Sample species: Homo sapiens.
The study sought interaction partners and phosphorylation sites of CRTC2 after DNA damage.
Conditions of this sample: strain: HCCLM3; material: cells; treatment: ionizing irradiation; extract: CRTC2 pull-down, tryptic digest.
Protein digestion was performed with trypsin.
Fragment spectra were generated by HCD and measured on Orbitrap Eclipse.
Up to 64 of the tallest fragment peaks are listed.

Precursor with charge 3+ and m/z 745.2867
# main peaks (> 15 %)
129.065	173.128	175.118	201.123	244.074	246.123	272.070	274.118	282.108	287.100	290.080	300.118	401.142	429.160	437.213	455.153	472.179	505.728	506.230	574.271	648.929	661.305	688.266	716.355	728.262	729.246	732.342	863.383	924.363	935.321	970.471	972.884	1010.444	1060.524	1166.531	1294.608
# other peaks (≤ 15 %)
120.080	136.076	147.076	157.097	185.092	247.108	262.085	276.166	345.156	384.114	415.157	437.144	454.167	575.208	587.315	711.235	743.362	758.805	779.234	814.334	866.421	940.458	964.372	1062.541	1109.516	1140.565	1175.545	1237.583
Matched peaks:
y1: 175.118
y3: 437.213
y4: 574.271
y5: 661.305
y6: 732.342
y7: 863.383
y8: 1010.444
y8²⁺: 505.728
y9: 1109.516
y10: 1166.531
y11: 1237.583
y12: 1294.608
y13²⁺: 758.805
y16²⁺: 924.363
y17²⁺: 972.884
y17³⁺: 648.929
b2: 290.080
y14-H2O²⁺: 814.334
y17-NH3²⁺: 964.372
b2-H2O: 272.070
a2: 262.085
int(GA): 129.065
int(GV): 157.097
int(PS): 185.092
int(PSD-H2O): 282.108
int(PSD): 300.118
int(PSDE): 429.160
imm. F: 120.080
y8²⁺ iso1: 506.230
Potential peptides:
- EC(+57.02)PSDEC(+119.00)GAGVFMASHFDR (highly likely)
Theoretical neutral mass: 2232.8333 Da; Share of listed intensity explained: 55%; Backbone bonds with an ion: 14 of 18; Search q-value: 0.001; Source protein: Ubiquitin-ribosomal protein eS31 fusion protein (RPS27A, P62979); Position in protein: 120-138; Taxon: Homo sapiens; Order not shown by the fragments: E1-C2, S4-E6, F17-D18